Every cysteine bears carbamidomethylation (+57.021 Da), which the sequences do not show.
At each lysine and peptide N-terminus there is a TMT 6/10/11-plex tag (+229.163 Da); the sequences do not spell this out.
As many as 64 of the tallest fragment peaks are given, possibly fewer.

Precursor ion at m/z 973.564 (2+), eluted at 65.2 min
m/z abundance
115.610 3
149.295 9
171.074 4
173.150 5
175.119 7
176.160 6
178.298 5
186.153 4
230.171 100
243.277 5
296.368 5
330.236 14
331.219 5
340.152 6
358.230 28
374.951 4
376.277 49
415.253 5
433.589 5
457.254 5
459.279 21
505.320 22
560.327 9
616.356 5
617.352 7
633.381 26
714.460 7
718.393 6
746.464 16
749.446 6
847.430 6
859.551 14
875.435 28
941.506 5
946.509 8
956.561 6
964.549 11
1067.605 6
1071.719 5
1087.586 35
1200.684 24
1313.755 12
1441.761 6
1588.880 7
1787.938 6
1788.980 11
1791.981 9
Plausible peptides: {"QTTGEEVLLIQEK": "99%"}
PTMs: only the fixed ones
Molecular formula: C80[13C]8H150N18[15N]2O28
Share of listed intensity explained: 69%
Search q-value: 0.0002
Order not shown by the fragments: V7-L8
What each peak is:
ion	m/z
cleaved tag	230.171
a1	330.236
b1	358.230
y1	376.277
b2	459.279
y2	505.320
b3	560.327
y3-NH3	616.356
b4	617.352
y3	633.381
y4	746.464
y5	859.551
b6	875.435
b8	1087.586
b9	1200.684
b10	1313.755

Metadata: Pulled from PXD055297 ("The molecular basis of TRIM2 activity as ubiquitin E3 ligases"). Species in the dataset: Homo sapiens and Mus musculus. Recorded for this sample: method: TMT isobaric labelling, high pH reversed-phase fractionation, nanoLC-MS/MS DDA; fraction: fraction 10. Digestion enzyme: trypsin. The data were collected using HCD fragmentation.